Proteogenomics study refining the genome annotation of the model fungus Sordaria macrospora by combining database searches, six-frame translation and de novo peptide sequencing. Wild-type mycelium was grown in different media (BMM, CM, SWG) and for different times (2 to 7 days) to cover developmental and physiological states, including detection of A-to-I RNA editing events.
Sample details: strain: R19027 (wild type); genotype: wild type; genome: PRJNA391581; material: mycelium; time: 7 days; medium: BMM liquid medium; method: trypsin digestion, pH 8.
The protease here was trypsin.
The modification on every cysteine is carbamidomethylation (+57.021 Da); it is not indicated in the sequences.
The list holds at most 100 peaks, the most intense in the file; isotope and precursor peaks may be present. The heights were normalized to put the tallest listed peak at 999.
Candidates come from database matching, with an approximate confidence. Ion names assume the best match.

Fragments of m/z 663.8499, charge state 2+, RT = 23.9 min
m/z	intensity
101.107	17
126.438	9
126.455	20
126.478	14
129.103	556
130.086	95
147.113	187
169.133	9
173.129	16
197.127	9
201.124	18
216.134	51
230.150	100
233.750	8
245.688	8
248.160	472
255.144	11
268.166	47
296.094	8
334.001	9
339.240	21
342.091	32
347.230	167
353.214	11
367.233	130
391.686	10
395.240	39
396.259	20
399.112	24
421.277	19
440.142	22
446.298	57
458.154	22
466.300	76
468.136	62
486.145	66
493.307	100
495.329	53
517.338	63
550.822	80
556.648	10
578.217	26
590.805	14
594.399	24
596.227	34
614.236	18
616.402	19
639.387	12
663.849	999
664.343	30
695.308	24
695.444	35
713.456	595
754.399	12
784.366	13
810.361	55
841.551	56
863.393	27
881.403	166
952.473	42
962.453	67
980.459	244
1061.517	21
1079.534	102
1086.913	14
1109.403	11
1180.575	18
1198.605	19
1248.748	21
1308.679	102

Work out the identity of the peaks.
| m/z | ion |
|---|---|
| 663.85 | parent 2+ |
| 713.46 | y7 |
| 129.10 | y1-H2O |
| 248.16 | y2 |
| 980.46 | b10 |
| 147.11 | y1 |
| 347.23 | y3 |
| 881.40 | b9 |
| 367.23 | int. PVAV |
| 1079.53 | b11 |
| 493.31 | y10 2+ |
| 230.15 | y2-H2O |
| 130.09 | y1-NH3 |
| 550.82 | y11 2+ |
| 466.30 | int. PVAVV |
| 962.45 | b10-H2O |
| 486.15 | b5 |
| 517.34 | y5 |
| 468.14 | b5-H2O |
| 446.30 | y4 |
| 841.55 | y8 |
| 810.36 | b8 |
| 216.13 | int. SK |
| 268.17 | int. PVA |
| 952.47 | a10 |
| 695.44 | y7-H2O |
| 596.23 | b6-H2O |
| 342.09 | b3 |
| 863.39 | b9-H2O |
| 399.11 | b4 |
| 458.15 | a5 |
| 1061.52 | b11-H2O |
| 396.26 | int. KPVA |
| 616.40 | y6 |
| 421.28 | y8 2+ |
| 201.12 | int. VT |
| 1180.58 | b12 |
| 614.24 | b6 |
| 101.11 | Imm-K |
| 173.13 | int. VT-CO |
| 590.81 | b12 2+ |
| 197.13 | int. PV |
| 169.13 | int. PV-CO |

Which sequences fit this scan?
[Gln->pyro-Glu]-QDDGSKPVAVVTK
Estimated confidence: 99%

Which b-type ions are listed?
b3, b4, b5, b6, b8, b9, b10, b11 and b12.